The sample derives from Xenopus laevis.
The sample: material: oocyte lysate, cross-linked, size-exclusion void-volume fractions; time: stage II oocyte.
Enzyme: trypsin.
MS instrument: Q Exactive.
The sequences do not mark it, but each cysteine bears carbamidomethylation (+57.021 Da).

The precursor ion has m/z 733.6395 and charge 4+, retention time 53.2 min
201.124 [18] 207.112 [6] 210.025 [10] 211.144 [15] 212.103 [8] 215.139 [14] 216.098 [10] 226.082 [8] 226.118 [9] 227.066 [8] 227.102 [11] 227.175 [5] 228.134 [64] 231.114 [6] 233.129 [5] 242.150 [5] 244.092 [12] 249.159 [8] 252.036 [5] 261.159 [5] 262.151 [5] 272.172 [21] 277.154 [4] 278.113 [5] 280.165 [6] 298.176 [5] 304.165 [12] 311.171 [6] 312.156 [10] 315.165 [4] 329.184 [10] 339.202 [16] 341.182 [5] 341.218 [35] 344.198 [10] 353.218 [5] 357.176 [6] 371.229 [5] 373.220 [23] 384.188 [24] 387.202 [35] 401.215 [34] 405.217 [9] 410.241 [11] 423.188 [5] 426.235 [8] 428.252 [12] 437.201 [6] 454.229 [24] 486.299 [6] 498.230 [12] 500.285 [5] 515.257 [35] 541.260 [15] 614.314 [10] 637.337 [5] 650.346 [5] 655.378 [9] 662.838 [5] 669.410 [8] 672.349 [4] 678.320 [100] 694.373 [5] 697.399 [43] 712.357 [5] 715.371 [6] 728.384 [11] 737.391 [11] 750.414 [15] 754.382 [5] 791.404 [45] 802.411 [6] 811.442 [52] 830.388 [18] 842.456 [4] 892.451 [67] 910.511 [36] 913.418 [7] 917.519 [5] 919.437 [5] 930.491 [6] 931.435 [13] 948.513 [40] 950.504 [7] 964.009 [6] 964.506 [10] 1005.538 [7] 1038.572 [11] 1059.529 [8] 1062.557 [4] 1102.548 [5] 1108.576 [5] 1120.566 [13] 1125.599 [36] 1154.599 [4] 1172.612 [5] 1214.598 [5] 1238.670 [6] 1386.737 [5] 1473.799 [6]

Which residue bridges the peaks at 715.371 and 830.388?
Subtraction gives 115.017, which matches the residue mass of aspartate (D) (115.027).

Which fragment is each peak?
304.165 is y2; 401.215 is y3; 515.257 is y4; 678.320 is y5; 791.404 is y6; 892.451 is y7; 1005.538 is y8; 1120.566 is y9; 371.229 is b3; 614.314 is b5; 715.371 is b6; 830.388 is b7; 931.435 is b8; 1059.529 is b9; 1172.612 is b10; 637.337 is b11^2; 1386.737 is b12; 737.391 is b13^2; 842.456 is b15^2; 964.009 is b17^2; 384.188 is y3-NH3; 498.230 is y4-NH3; 387.202 is y6-H2O^2; 1102.548 is y9-H2O; 672.349 is y11-H2O^2; 353.218 is b3-H2O; 913.418 is b8-H2O; 1154.599 is b10-H2O; 728.384 is b13-H2O^2; 1062.557 is b19-NH3^2; 280.165 is ISP-H2O internal; 298.176 is ISP internal; 339.202 is PLQ internal; 357.176 is LQD internal; 426.235 is SPLQ internal; 454.229 is PLQD internal; 964.506 is b17^2 13C

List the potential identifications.
KIEQDTDTKITISPLQDLTLYNPER (99%)